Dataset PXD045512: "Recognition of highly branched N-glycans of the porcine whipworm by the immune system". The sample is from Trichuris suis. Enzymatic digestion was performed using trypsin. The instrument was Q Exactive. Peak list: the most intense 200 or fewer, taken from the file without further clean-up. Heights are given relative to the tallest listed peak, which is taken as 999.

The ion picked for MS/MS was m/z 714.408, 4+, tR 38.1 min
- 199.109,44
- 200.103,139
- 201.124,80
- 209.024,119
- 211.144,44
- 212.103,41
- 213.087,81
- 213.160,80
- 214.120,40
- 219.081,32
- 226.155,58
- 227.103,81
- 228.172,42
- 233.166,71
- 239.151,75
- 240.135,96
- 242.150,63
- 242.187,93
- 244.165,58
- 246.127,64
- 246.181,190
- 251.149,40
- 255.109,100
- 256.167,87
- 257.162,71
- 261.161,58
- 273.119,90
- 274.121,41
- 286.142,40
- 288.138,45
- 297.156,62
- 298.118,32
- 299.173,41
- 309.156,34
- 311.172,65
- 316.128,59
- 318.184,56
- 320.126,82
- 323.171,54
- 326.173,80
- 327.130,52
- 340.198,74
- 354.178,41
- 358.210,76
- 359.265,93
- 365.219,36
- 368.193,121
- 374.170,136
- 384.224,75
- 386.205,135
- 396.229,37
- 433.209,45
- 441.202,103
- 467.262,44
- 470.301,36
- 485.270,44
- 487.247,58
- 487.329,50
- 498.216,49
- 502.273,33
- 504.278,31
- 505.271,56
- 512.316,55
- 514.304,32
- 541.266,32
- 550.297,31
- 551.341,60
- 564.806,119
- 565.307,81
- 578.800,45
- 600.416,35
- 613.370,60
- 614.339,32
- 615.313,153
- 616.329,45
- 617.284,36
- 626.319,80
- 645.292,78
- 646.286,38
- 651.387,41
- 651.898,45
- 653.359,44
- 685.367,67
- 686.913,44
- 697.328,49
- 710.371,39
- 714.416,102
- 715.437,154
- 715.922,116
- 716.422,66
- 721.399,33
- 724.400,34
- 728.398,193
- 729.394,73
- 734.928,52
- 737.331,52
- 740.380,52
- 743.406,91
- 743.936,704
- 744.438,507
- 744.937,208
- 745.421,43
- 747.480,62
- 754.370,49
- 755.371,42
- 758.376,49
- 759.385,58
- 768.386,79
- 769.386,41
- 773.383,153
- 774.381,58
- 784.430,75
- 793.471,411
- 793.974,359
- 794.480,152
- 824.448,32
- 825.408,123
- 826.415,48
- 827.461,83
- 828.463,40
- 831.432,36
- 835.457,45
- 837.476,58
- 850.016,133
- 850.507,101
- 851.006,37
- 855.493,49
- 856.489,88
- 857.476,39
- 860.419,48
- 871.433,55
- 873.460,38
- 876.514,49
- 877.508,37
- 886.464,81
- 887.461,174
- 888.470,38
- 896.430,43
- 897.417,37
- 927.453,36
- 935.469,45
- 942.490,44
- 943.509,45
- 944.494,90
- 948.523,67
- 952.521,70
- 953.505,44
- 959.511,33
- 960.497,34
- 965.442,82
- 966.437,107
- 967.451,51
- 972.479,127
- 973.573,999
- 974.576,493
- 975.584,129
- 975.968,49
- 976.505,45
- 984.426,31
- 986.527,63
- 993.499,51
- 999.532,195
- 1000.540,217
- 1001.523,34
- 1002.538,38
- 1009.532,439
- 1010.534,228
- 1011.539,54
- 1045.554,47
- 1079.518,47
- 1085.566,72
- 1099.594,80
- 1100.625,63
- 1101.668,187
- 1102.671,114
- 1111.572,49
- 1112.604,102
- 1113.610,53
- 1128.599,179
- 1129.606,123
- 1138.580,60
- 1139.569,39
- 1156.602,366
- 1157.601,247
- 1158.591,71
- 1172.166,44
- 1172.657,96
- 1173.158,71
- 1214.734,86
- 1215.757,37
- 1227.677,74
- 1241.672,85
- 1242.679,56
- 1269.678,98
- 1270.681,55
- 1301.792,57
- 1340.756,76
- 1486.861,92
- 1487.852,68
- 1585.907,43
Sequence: ALAQKPDIDGFLVGGASLKPEFIQIVK - 0.99
PTMs: none
Elemental formula: C133H216N32O37
Calculated monoisotopic mass: 2853.6004 Da
Share of listed intensity explained: 56%
Backbone bonds with an ion: 21 of 26
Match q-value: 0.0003
Precursor neutral mass: 2853.603 Da
Order not fixed by the main ion series: A1-A3, P6-D7, V26-K27
Matched peaks: 246.18 is y2, 359.27 is y3, 487.33 is y4, 244.17 is y4++, 600.42 is y5, 747.48 is y6, 876.51 is y7, 973.57 is y8, 1101.67 is y9, 551.34 is y9++, 1214.73 is y10, 1301.79 is y11, 651.39 is y11++, 686.91 is y12++, 1486.86 is y14, 743.94 is y14++, 1585.91 is y15, 793.47 is y15++, 850.02 is y16++, 1172.17 is y22++, 256.17 is b3, 384.22 is b4, 512.32 is b5, 724.40 is b7, 837.48 is b8, 952.52 is b9, 1009.53 is b10, 505.27 is b10++, 1156.60 is b11, 578.80 is b11++, 1269.68 is b12, 470.30 is y4-NH3, 734.93 is y14-H2O++, 1227.68 is y23-NH3++, 935.47 is b9-NH3, 1138.58 is b11-H2O, 1139.57 is b11-NH3, 1045.55 is b21-H2O++, 228.17 is a3, 1128.60 is a11, 199.11 is int. PE-CO, 200.10 is int. AQ, 201.12 is int. SL, 213.09 is int. PD, 213.16 is int. LV, 214.12 is int. VGG, 226.16 is int. KP, 227.10 is int. PE, 233.17 is int. FL-CO, 242.15 is int. IQ, 242.19 is int. LK, 257.16 is int. QK, 261.16 is int. FL, 273.12 is int. GGAS, 286.14 is int. IDG, 318.18 is int. GFL, 320.13 is int. DGF, 326.17 is int. PDI, 374.17 is int. PEF, 433.21 is int. IDGF, 498.22 is int. PDIDG, 615.31 is int. PEFIQ, 645.29 is int. PDIDGF, 728.40 is int. PEFIQI, 744.44 is y14++ iso1, 744.94 is y14++ iso2, 793.97 is y15++ iso1, 794.48 is y15++ iso2, 974.58 is y8 iso1, 975.58 is y8 iso2, 1010.53 is b10 iso1, 1011.54 is b10 iso2, 1102.67 is y9 iso1, 1129.61 is a11 iso1, 1157.60 is b11 iso1, 1270.68 is b12 iso1, 1487.85 is y14 iso1